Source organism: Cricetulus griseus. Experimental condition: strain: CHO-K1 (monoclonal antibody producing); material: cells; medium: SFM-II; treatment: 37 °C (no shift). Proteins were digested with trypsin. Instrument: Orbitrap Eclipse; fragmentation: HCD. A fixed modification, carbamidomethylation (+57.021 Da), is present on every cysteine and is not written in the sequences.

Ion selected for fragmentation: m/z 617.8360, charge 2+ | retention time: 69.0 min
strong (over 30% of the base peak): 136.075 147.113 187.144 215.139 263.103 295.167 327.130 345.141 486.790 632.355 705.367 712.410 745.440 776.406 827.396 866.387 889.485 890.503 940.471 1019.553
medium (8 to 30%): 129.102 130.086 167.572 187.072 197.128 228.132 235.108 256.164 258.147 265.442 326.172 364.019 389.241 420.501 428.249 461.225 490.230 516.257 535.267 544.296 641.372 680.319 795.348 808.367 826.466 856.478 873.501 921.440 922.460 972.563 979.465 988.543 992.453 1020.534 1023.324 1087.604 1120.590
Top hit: FDVQLKDLEK (99%)
Mass error: -2.5 ppm; Explained intensity: 31%; Cleavages seen: 7 of 9; Residues the ladder does not order: K6-D7, L8-E9
Fragment assignments: 129.10 (y1-H2O) | 130.09 (y1-NH3) | 147.11 (y1) | 235.11 (a2) | 258.15 (y2-H2O) | 263.10 (b2) | 389.24 (y3) | 428.25 (y7-H2O^2) | 486.79 (y8^2) | 490.23 (b4) | 544.30 (y9^2) | 632.36 (y5) | 745.44 (y6) | 856.48 (y7-NH3) | 873.50 (y7) | 972.56 (y8) | 1087.60 (y9)